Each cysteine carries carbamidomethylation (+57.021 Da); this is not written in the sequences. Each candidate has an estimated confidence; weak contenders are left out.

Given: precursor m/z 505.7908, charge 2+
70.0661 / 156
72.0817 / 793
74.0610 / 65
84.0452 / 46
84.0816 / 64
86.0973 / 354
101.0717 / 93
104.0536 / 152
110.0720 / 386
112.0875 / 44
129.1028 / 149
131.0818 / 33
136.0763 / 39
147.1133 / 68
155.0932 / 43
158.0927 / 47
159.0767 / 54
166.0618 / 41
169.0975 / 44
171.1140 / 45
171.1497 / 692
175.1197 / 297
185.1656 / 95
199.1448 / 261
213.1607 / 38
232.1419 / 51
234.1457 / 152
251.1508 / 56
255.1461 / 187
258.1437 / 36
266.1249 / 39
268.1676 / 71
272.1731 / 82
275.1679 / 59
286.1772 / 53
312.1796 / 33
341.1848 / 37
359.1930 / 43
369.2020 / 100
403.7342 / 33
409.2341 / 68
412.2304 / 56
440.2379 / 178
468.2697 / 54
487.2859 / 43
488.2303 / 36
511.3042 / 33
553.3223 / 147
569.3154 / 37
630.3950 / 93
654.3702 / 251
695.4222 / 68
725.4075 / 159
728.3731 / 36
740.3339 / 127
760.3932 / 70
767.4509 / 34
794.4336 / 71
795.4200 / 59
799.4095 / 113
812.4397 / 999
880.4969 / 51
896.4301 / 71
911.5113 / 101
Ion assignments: {"y1": 175.12, "y2": 232.14, "y3": 369.20, "y4": 440.24, "y5": 553.32, "y6": 654.37, "y7": 725.41, "y8": 812.44, "y9": 911.51, "b2": 199.14, "b3": 286.18, "y1-NH3": 158.09, "y8-H2O": 794.43, "y8-NH3": 795.42, "b3-H2O": 268.17, "a2": 171.15, "internal-SA-CO": 131.08, "internal-SA": 159.08, "internal-VSA": 258.14, "internal-AHG": 266.12, "internal-VSAT": 359.19, "immonium V": 72.08, "immonium T": 74.06, "immonium L/I": 86.10, "immonium H": 110.07, "immonium R-NH3": 112.09}
Potential peptides:
1. VVSATLAHGR	0.99
Modifications: none; Molecular formula: C43H75N15O13; Mass error: +0.2 ppm; Explained intensity: 67%; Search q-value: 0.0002

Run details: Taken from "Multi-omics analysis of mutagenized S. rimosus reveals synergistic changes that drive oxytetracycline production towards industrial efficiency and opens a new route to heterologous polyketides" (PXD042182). Material from Streptomyces rimosus subsp. rimosus was analysed. Recorded for this sample: material: cells. The digesting enzyme was trypsin. Instrument used: Q Exactive HF. Charge deconvolution was applied to those fragments whose charge was readable.